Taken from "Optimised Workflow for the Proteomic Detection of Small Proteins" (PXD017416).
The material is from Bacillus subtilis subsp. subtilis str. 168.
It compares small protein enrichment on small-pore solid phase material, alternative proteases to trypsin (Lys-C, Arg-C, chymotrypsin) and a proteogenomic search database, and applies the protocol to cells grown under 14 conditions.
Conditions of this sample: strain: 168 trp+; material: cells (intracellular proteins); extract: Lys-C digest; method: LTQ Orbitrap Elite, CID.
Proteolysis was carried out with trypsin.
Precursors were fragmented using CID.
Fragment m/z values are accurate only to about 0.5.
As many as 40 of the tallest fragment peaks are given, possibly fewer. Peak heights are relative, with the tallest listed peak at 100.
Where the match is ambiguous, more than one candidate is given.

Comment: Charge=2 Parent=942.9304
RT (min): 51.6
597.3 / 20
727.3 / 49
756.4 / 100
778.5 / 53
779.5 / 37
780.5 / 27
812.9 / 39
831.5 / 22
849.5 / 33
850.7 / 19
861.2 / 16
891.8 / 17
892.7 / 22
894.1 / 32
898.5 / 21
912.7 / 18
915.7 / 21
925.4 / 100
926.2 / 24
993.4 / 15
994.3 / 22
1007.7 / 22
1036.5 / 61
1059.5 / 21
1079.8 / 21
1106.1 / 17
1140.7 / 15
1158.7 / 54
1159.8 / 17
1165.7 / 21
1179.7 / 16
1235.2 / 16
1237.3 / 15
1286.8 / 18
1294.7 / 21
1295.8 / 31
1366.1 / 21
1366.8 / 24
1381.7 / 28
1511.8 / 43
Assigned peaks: 892.7 is y8, 1007.7 is y9 +D, 1179.7 is y11 +TA, 1294.7 is y12 +D, 1366.1 is y13 +A, 993.4 is b10
Rank 1: FADN[Deamidated]AADTADIGFDAQ[Deamidated]LK
How sure: leaning
Observed mass: 1883.846 Da